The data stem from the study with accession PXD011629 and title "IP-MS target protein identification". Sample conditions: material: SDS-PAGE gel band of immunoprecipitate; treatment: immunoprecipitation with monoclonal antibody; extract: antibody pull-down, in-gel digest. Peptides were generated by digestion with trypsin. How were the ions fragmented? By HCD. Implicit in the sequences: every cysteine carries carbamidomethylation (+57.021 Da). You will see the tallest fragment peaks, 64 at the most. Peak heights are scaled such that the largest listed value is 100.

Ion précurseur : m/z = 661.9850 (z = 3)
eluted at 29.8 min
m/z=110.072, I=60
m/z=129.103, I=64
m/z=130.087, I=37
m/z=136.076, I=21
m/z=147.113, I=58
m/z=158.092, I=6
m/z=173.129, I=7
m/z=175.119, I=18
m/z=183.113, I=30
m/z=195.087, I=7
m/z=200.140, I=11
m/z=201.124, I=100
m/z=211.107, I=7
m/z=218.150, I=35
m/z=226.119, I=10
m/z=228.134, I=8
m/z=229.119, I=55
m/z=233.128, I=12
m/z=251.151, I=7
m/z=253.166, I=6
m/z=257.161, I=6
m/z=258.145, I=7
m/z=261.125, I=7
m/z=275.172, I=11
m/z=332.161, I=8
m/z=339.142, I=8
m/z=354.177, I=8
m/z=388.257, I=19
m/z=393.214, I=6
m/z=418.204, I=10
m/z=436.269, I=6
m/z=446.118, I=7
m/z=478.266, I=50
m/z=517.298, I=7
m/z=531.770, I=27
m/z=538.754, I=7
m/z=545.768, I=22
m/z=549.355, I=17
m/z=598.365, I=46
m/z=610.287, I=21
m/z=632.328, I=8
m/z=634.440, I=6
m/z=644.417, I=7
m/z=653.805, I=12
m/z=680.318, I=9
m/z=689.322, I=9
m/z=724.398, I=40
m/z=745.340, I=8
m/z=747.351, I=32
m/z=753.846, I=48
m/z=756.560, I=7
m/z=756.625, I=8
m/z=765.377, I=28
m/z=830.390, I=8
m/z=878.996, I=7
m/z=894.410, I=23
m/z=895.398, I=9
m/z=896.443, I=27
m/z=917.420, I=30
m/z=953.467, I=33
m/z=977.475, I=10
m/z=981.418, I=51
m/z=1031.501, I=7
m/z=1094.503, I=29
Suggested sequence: LREPLDGDGHESAEPYAK
Probability correct: 99%
PTMs: none; Formula: C85H130N24O31; Error: -0.1 ppm; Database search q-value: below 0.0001; Protein's organism: Homo sapiens; Measured neutral mass: 1982.933 Da
Fragment matches:
m/z=110.072, I=60 imm. H
m/z=129.103, I=64 y1-H2O
m/z=130.087, I=37 y1-NH3
m/z=136.076, I=21 imm. Y
m/z=147.113, I=58 y1
m/z=158.092, I=6 ?
m/z=173.129, I=7 ?
m/z=175.119, I=18 ?
m/z=183.113, I=30 ?
m/z=195.087, I=7 int. GH
m/z=200.140, I=11 y2-H2O
m/z=201.124, I=100 y2-NH3
m/z=211.107, I=7 ?
m/z=218.150, I=35 y2
m/z=226.119, I=10 ?
m/z=228.134, I=8 ?
m/z=229.119, I=55 ?
m/z=233.128, I=12 int. PY-CO
m/z=251.151, I=7 ?
m/z=253.166, I=6 b2-NH3
m/z=257.161, I=6 ?
m/z=258.145, I=7 ?
m/z=261.125, I=7 int. PY
m/z=275.172, I=11 ?
m/z=332.161, I=8 int. PYA
m/z=339.142, I=8 ?
m/z=354.177, I=8 ?
m/z=388.257, I=19 ?
m/z=393.214, I=6 ?
m/z=418.204, I=10 ?
m/z=436.269, I=6 ?
m/z=446.118, I=7 ?
m/z=478.266, I=50 y4
m/z=517.298, I=7 ?
m/z=531.770, I=27 ?
m/z=538.754, I=7 ?
m/z=545.768, I=22 b10 2+
m/z=549.355, I=17 ?
m/z=598.365, I=46 ?
m/z=610.287, I=21 b11 2+
m/z=632.328, I=8 ?
m/z=634.440, I=6 ?
m/z=644.417, I=7 ?
m/z=653.805, I=12 b12 2+
m/z=680.318, I=9 b13-H2O 2+
m/z=689.322, I=9 b13 2+
m/z=724.398, I=40 b6
m/z=745.340, I=8 ?
m/z=747.351, I=32 ?
m/z=753.846, I=48 b14 2+
m/z=756.560, I=7 ?
m/z=756.625, I=8 ?
m/z=765.377, I=28 y7
m/z=830.390, I=8 ?
m/z=878.996, I=7 ?
m/z=894.410, I=23 y8
m/z=895.398, I=9 ?
m/z=896.443, I=27 b8
m/z=917.420, I=30 ?
m/z=953.467, I=33 b9
m/z=977.475, I=10 ?
m/z=981.418, I=51 ?
m/z=1031.501, I=7 ?
m/z=1094.503, I=29 ?
Apparently also in the isolation window: EVLSM(ox)DDEIQK (2+, m/z 661.81): 229.12 = b2, 275.17 = y2, 388.26 = y3, 517.30 = y4, 632.33 = y5, 747.35 = y6, 981.42 = y8, 1094.50 = y9